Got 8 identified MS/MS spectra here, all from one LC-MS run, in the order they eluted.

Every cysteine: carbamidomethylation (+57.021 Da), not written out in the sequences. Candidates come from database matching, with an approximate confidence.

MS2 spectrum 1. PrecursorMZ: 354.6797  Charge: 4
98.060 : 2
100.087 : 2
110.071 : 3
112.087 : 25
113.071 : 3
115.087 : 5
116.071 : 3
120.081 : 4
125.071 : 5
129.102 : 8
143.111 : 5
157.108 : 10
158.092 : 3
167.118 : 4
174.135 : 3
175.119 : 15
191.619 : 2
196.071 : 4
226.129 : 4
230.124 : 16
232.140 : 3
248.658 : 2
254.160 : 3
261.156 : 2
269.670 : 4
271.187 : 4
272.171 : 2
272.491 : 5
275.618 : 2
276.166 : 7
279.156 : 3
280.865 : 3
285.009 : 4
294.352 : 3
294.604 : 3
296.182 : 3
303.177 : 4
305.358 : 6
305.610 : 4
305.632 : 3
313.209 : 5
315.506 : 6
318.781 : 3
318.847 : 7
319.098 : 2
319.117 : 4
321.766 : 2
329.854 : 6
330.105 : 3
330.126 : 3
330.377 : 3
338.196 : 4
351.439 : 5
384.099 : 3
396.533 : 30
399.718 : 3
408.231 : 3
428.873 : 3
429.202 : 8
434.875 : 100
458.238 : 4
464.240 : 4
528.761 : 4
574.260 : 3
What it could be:
- IDNEERRAEQR (strong)
Modifications: none
Mass error: -1.1 ppm
Bonds covered: 6 of 10
Protein: Protein LTV1 homolog (LTV1, Q96GA3)
Labelled peaks: 175.119 -> y1 +R; 303.177 -> y2 +Q; 408.231 -> y6++; 272.491 -> y6+++; 315.506 -> y7+++ +E; 396.533 -> y9+++ +NE; 434.875 -> y10+++ +D; 157.108 -> y1-H2O; 158.092 -> y1-NH3; 399.718 -> y6-NH3++; 464.240 -> y7-NH3++; 528.761 -> y8-NH3++; 313.209 -> internal-RR; 112.087 -> imm(R-NH3)

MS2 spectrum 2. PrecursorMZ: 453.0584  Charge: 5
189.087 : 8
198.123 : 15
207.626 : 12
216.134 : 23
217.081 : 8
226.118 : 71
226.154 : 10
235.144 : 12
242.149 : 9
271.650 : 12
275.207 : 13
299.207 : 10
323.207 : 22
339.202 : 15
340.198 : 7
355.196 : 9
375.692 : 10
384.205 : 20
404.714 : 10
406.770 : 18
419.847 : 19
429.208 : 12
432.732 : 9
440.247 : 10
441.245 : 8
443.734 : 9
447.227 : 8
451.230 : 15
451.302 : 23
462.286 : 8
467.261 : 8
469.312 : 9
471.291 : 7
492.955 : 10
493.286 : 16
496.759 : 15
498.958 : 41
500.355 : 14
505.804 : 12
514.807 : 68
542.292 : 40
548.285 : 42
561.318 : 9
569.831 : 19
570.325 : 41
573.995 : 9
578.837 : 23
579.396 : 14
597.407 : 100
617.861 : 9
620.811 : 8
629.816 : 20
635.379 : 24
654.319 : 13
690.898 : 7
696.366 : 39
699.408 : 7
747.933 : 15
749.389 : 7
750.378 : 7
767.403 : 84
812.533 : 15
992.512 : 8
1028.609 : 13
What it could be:
- LKGQDPGAPQLQSESKPPKKK (very strong)
Modifications: none
Mass error: +0.7 ppm
Bonds covered: 13 of 20
Protein: G patch domain-containing protein 4 (GPATCH4, Q5T3I0)
Labelled peaks: 275.207 -> y2 +KK; 500.355 -> y4 +PK; 597.407 -> y5 +P; 812.533 -> y7 +SK; 406.770 -> y7++; 471.291 -> y8++ +E; 1028.609 -> y9 +S; 514.807 -> y9++; 578.837 -> y10++ +Q; 635.379 -> y11++ +L; 699.408 -> y12++ +Q; 747.933 -> y13++ +P; 498.958 -> y13+++; 573.995 -> y16+++ +PGA; 299.207 -> b3 +LKG; 542.292 -> b5 +QD; 271.650 -> b5++; 696.366 -> b7 +PG; 767.403 -> b8 +A; 384.205 -> b8++; 432.732 -> b9++ +P; 992.512 -> b10 +Q; 496.759 -> b10++; 462.286 -> y8-H2O++; 505.804 -> y9-H2O++; 569.831 -> y10-H2O++; 570.325 -> y10-NH3++; 690.898 -> y12-NH3++; 749.389 -> b8-H2O; 750.378 -> b8-NH3; 375.692 -> b8-NH3++; 189.087 -> internal-SE-CO; 198.123 -> internal-PQ-CO; 216.134 -> internal-SK; 217.081 -> internal-SE; 226.118 -> internal-PQ; 226.154 -> internal-KP; 242.149 -> internal-QL; 323.207 -> internal-KPP; 339.202 -> internal-PQL; 429.208 -> internal-KGQD; 451.230 -> internal-PGAPQ; 451.302 -> internal-KPPK; 467.261 -> internal-PQLQ

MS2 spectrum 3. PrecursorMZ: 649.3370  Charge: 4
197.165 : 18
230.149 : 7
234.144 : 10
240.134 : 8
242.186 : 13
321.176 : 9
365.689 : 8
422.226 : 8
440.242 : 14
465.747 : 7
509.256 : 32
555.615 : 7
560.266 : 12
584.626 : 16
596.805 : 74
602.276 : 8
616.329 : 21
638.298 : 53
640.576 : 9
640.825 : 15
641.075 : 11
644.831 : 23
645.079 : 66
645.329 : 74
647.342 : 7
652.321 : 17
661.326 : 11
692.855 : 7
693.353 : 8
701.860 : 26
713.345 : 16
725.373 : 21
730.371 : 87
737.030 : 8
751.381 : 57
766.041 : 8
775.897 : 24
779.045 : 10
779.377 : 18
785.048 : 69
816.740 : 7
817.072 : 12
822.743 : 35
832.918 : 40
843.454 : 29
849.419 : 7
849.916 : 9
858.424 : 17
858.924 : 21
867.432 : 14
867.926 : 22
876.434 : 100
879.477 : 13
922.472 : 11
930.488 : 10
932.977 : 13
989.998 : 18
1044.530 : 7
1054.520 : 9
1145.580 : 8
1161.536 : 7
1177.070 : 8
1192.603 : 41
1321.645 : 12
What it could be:
- KIGSTENISNTKEPSEKLESTSSK (very strong)
Modifications: none
Mass error: +4.1 ppm
Bonds covered: 21 of 23
Protein: E3 ubiquitin-protein ligase RBBP6 (RBBP6, Q7Z6E9)
Labelled peaks: 234.144 -> y2 +SK; 321.176 -> y3 +S; 422.226 -> y4 +T; 509.256 -> y5 +S; 638.298 -> y6 +E; 751.381 -> y7 +L; 879.477 -> y8 +K; 440.242 -> y8++; 1192.603 -> y11 +PSE; 596.805 -> y11++; 1321.645 -> y12 +E; 661.326 -> y12++; 725.373 -> y13++ +K; 775.897 -> y14++ +T; 832.918 -> y15++ +N; 555.615 -> y15+++; 876.434 -> y16++ +S; 584.626 -> y16+++; 932.977 -> y17++ +I; 989.998 -> y18++ +N; 1054.520 -> y19++ +E; 737.030 -> y20+++ +T; 766.041 -> y21+++ +S; 1177.070 -> y22++ +G; 785.048 -> y22+++; 822.743 -> y23+++ +I; 242.186 -> b2 +KI; 616.329 -> b6; 730.371 -> b7 +N; 365.689 -> b7++; 843.454 -> b8 +I; 930.488 -> b9 +S; 465.747 -> b9++; 1044.530 -> b10 +N; 1145.580 -> b11 +T; 701.860 -> b13++ +KE; 858.424 -> b16++ +PSE; 922.472 -> b17++ +K; 816.740 -> b23+++; 652.321 -> y12-H2O++; 867.432 -> y16-H2O++; 867.926 -> y16-NH3++; 713.345 -> b7-NH3; 692.855 -> b13-H2O++; 693.353 -> b13-NH3++; 849.419 -> b16-H2O++; 849.916 -> b16-NH3++; 644.831 -> parent-H2O++++; 645.079 -> parent-NH3++++; 230.149 -> internal-TK; 645.329 -> parent-NH3++++ iso1; 817.072 -> b23+++ iso1; 858.924 -> b16++ iso1

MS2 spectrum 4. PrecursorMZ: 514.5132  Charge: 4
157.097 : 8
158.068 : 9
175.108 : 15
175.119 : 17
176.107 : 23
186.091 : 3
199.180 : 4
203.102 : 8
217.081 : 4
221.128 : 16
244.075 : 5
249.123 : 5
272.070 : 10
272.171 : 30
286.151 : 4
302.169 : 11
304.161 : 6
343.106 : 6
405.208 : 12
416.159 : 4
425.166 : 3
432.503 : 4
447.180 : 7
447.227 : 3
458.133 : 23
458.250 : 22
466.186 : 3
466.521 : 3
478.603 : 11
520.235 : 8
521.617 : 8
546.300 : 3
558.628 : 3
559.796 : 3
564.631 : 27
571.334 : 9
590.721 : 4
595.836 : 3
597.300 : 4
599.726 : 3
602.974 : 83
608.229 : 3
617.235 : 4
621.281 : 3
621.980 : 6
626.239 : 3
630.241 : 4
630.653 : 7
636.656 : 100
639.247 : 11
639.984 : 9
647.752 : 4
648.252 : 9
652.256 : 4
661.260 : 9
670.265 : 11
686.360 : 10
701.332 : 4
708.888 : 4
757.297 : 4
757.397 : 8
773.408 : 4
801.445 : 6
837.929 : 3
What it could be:
- FTDEESRVFLLDRGNTR (very strong)
Modifications: none
Mass error: +2.7 ppm
Bonds covered: 10 of 16
Protein: Bcl-2-associated transcription factor 1 (BCLAF1, Q9NYF8)
Labelled peaks: 175.119 -> y1 +R; 447.227 -> y4 +GNT; 302.169 -> y5++ +R; 546.300 -> y9++; 595.836 -> y10++ +V; 478.603 -> y12+++ +SR; 521.617 -> y13+++ +E; 564.631 -> y14+++ +E; 602.974 -> y15+++ +D; 636.656 -> y16+++ +T; 249.123 -> b2 +FT; 701.332 -> y6-NH3; 708.888 -> y12-NH3++; 773.408 -> y13-NH3++; 837.929 -> y14-NH3++; 221.128 -> a2; 217.081 -> internal-TD

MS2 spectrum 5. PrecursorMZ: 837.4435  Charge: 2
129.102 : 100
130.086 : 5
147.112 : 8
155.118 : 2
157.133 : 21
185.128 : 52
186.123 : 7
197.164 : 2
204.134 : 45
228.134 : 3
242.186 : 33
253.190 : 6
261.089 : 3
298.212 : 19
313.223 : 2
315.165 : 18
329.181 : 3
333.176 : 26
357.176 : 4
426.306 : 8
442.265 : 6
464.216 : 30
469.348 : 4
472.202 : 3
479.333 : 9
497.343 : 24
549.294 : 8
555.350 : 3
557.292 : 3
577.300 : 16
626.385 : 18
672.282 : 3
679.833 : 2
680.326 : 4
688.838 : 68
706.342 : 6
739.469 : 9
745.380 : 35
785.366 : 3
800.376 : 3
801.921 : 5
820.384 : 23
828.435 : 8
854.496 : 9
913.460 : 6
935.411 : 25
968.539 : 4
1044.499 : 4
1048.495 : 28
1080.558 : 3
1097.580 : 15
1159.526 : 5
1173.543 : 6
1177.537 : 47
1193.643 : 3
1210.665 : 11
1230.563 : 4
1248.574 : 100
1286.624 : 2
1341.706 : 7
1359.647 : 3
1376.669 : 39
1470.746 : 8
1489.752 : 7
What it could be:
- ALIKAELDNELMEGK (very strong)
Modifications: none
Mass error: +1.1 ppm
Bonds covered: 14 of 14
Protein: Serine/threonine-protein kinase PRP4 homolog (PRP4K, Q13523)
Labelled peaks: 147.112 -> y1 +K; 204.134 -> y2 +G; 333.176 -> y3 +E; 464.216 -> y4 +M; 577.300 -> y5 +L; 706.342 -> y6 +E; 820.384 -> y7 +N; 935.411 -> y8 +D; 1048.495 -> y9 +L; 1177.537 -> y10 +E; 1248.574 -> y11 +A; 1376.669 -> y12 +K; 688.838 -> y12++; 1489.752 -> y13 +I; 745.380 -> y13++; 801.921 -> y14++ +L; 185.128 -> b2 +AL; 298.212 -> b3 +I; 426.306 -> b4 +K; 497.343 -> b5 +A; 626.385 -> b6 +E; 739.469 -> b7 +L; 854.496 -> b8 +D; 968.539 -> b9 +N; 1097.580 -> b10 +E; 549.294 -> b10++; 1210.665 -> b11 +L; 1341.706 -> b12 +M; 1470.746 -> b13 +E; 129.102 -> y1-H2O; 130.086 -> y1-NH3; 186.123 -> y2-H2O; 315.165 -> y3-H2O; 1159.526 -> y10-H2O; 1230.563 -> y11-H2O; 1359.647 -> y12-NH3; 679.833 -> y12-H2O++; 680.326 -> y12-NH3++; 479.333 -> b5-H2O; 1080.558 -> b10-NH3; 1193.643 -> b11-NH3; 157.133 -> a2; 469.348 -> a5; 828.435 -> parent-H2O++; 242.186 -> internal-IK; 261.089 -> internal-ME; 313.223 -> internal-IKA; 329.181 -> internal-KAE; 357.176 -> internal-NEL; 442.265 -> internal-IKAE; 472.202 -> internal-ELDN

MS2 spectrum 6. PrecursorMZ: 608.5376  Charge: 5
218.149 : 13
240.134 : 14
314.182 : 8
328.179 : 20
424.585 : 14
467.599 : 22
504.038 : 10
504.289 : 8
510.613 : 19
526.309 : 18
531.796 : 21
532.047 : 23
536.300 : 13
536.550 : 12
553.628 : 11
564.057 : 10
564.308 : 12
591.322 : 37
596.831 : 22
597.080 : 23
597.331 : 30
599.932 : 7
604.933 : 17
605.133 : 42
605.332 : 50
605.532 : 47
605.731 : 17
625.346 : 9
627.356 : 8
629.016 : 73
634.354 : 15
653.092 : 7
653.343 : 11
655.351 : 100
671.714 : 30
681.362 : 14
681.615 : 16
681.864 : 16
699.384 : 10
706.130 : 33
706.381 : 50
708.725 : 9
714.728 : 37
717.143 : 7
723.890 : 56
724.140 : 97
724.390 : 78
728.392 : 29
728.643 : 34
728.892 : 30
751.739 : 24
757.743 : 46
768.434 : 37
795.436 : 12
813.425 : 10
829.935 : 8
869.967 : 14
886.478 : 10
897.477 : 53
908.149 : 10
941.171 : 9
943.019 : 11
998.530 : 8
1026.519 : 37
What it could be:
- IRQQEIEEKLIEEETARRVEELVAK (very strong)
Modifications: none
Mass error: +3.6 ppm
Bonds covered: 13 of 24
Protein: Arginine and glutamate-rich protein 1 (ARGLU1, Q9NWB6)
Labelled peaks: 218.149 -> y2 +AK; 424.585 -> y11+++; 467.599 -> y12+++ +E; 510.613 -> y13+++ +E; 829.935 -> y14++ +E; 553.628 -> y14+++; 886.478 -> y15++ +I; 591.322 -> y15+++; 943.019 -> y16++ +L; 629.016 -> y16+++; 671.714 -> y17+++ +K; 714.728 -> y18+++ +E; 757.743 -> y19+++ +E; 795.436 -> y20+++ +I; 526.309 -> b4; 655.351 -> b5 +E; 328.179 -> b5++; 768.434 -> b6 +I; 897.477 -> b7 +E; 1026.519 -> b8 +E; 634.354 -> b10++ +KL; 908.149 -> b22+++; 941.171 -> b23+++ +V; 625.346 -> b10-H2O++; 627.356 -> a5; 998.530 -> a8; 604.933 -> parent-H2O^5; 605.133 -> parent-NH3^5; 605.332 -> parent-NH3^5 iso1; 605.532 -> parent-NH3^5 iso2; 605.731 -> parent-NH3^5 iso3

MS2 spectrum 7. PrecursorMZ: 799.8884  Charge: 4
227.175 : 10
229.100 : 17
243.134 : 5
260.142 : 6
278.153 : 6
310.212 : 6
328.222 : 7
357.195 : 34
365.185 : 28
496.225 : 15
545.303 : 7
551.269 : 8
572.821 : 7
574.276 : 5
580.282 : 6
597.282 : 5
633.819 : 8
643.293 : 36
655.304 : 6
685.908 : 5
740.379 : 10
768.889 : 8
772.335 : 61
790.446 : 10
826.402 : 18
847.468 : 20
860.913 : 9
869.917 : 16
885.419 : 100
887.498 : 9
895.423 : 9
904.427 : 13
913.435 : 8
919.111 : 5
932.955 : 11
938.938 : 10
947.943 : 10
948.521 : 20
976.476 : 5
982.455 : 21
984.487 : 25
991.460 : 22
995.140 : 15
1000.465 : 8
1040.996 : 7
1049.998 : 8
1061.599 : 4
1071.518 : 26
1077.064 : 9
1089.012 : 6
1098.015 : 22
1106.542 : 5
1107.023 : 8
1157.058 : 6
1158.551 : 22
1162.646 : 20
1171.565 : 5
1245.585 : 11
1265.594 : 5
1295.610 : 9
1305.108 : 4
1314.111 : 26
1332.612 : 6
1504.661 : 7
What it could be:
- NVPMKPPDEAKVGDTLGDSSSSVLEFMSMK (very strong)
Modifications: none
Mass error: +3.3 ppm
Bonds covered: 16 of 29
Protein: Bromodomain-containing protein 9 (BRD9, Q9H8M2)
Labelled peaks: 278.153 -> y2 +MK; 365.185 -> y3 +S; 496.225 -> y4 +M; 643.293 -> y5 +F; 772.335 -> y6 +E; 885.419 -> y7 +L; 984.487 -> y8 +V; 1071.518 -> y9 +S; 1158.551 -> y10 +S; 1245.585 -> y11 +S; 1332.612 -> y12 +S; 1504.661 -> y14 +GD; 1265.594 -> y24++; 1314.111 -> y25++ +P; 919.111 -> y26+++ +K; 995.140 -> y28+++ +PM; 932.955 -> b18++; 976.476 -> b19++ +S; 1107.023 -> b22++ +SSS; 260.142 -> y2-H2O; 1305.108 -> y25-H2O++; 991.460 -> b9-NH3; 1098.015 -> b22-H2O++; 229.100 -> internal-PM; 243.134 -> internal-LE; 357.195 -> internal-PMK

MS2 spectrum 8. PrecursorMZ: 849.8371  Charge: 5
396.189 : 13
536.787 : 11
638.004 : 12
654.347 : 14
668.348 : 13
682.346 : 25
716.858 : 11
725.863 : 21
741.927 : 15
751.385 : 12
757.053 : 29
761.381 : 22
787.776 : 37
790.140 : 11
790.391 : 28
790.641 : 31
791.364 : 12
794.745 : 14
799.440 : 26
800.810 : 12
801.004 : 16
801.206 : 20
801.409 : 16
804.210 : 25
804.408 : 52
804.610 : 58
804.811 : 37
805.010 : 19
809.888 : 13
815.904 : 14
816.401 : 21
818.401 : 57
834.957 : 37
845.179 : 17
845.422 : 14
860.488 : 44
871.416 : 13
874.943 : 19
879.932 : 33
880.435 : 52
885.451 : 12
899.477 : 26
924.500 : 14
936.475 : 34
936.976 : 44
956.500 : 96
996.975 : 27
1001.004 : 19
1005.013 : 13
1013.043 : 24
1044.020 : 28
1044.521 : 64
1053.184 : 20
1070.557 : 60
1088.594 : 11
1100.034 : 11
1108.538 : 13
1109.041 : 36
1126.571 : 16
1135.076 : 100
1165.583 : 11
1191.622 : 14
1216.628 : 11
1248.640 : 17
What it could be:
- EVPPPPKETLPDSGFSANIEDINEADLVRPLLPKDM(+15.99)ER (strong)
Modifications: oxidation on M36
Mass error: +4.2 ppm
Bonds covered: 15 of 37
Protein: Protein SON (SON, P18583)
Labelled peaks: 791.364 -> y6; 396.189 -> y6++; 741.927 -> y12++; 799.440 -> y13++ +D; 834.957 -> y14++ +A; 899.477 -> y15++ +E; 956.500 -> y16++ +N; 638.004 -> y16+++; 1013.043 -> y17++ +I; 1070.557 -> y18++ +D; 1135.076 -> y19++ +E; 757.053 -> y19+++; 1191.622 -> y20++ +I; 794.745 -> y20+++; 1248.640 -> y21++ +N; 885.451 -> y23+++ +SA; 1053.184 -> y28+++; 804.210 -> y36^5; 1088.594 -> b10; 1044.521 -> b29+++; 924.500 -> y16-CH4SO++; 1126.571 -> y19-NH3++; 804.408 -> y36^5 iso1; 804.610 -> y36^5 iso2; 804.811 -> y36^5 iso3

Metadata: The specimen is from Homo sapiens. The sample: strain: HEK293T; material: cells. Enzyme used for proteolysis: trypsin. Peptides were fragmented with HCD.